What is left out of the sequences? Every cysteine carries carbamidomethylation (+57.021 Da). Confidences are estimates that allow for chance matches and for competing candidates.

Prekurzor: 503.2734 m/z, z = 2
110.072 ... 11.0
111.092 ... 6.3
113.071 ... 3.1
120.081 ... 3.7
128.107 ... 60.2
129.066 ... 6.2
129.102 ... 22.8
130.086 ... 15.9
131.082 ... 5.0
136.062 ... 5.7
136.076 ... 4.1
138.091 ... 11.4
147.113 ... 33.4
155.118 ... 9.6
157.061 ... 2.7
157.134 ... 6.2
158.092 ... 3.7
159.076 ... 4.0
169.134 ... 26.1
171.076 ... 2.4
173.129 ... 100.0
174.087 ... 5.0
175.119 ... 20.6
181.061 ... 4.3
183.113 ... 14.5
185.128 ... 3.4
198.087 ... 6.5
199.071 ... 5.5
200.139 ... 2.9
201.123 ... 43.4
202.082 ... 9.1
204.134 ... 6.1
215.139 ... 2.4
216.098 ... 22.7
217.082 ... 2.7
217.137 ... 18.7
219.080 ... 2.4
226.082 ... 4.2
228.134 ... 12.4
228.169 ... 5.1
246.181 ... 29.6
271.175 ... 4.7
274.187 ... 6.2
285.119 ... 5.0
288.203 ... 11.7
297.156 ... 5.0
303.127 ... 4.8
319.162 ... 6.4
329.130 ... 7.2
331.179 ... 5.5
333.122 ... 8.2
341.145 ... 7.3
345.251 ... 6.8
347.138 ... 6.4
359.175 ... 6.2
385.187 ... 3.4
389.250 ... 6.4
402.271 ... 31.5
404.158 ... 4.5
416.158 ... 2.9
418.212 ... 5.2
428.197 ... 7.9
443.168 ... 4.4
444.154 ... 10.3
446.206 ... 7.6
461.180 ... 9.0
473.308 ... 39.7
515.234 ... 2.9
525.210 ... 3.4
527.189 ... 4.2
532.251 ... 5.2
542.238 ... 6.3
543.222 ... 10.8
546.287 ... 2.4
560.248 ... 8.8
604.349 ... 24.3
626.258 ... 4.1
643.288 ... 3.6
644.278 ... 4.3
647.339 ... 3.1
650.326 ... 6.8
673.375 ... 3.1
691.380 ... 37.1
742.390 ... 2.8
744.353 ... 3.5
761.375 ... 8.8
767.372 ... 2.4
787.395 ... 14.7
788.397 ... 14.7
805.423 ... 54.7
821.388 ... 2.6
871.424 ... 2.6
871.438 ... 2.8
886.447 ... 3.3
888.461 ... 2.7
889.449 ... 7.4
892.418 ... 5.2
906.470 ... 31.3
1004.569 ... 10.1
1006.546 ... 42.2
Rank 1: VTNSMAGVVK, 0.99
PTMs: none | Chemical formula: C42H76N12O14S | Monoisotopic mass: 1004.5325 Da | Share of listed intensity explained: 55% | Backbone bonds with an ion: 9 of 9 | Precursor neutral mass: 1004.532 Da
Fragment matches: 147.113 = y1; 246.181 = y2; 345.251 = y3; 402.271 = y4; 473.308 = y5; 604.349 = y6; 691.380 = y7; 805.423 = y8; 906.470 = y9; 201.123 = b2; 129.102 = y1-H2O; 130.086 = y1-NH3; 228.169 = y2-H2O; 673.375 = y7-H2O; 788.397 = y8-NH3; 888.461 = y9-H2O; 889.449 = y9-NH3; 183.113 = b2-H2O; 297.156 = b3-H2O; 643.288 = b7-H2O; 173.129 = a2; 129.066 = AG internal; 174.087 = NS-CO internal; 198.087 = TN-H2O internal; 202.082 = NS internal; 216.098 = TN internal; 219.080 = SM internal; 228.134 = AGV internal; 285.119 = TNS-H2O internal; 303.127 = TNS internal; 333.122 = NSM internal; 347.138 = SMAG internal; 359.175 = MAGV internal; 404.158 = NSMA internal

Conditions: The study covers Spodoptera frugiperda and Trichoplusia ni. Experimental condition: strain: Sf21; material: cells; extract: tryptic peptides, high pH reversed-phase prefractionated; method: MaxQuant Andromeda peak list, HCD FTMS. The sample was digested using trypsin. The peak lists were processed by MaxQuant, which moves fragments of known charge to their 1+ m/z.